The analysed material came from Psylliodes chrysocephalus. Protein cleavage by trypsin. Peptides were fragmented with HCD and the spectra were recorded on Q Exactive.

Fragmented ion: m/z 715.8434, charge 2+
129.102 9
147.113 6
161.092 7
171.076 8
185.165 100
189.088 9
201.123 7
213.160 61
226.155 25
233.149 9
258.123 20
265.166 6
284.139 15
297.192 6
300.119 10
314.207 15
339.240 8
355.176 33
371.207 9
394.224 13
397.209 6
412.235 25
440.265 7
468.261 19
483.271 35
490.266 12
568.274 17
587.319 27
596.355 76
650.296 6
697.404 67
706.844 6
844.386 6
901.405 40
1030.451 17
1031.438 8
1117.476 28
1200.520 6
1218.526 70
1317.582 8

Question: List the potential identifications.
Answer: IVTSEGEFGNSYK
P(correct): 99%

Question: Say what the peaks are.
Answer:
y1-H2O	129.102
y1	147.113
TS-CO internal	161.092
TS-H2O internal	171.076
a2	185.165
TS internal	189.088
VT internal	201.123
b2	213.160
b3	314.207
y3	397.209
y5	568.274
y12-H2O++	650.296
p-H2O++	706.844
y7	844.386
y8	901.405
y9	1030.451
y10	1117.476
y11-H2O	1200.520
y11	1218.526
y12	1317.582

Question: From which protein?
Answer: Apolipophorin (PSYICH_LOCUS3168, A0A9P0CET2), residues 2949 to 2961.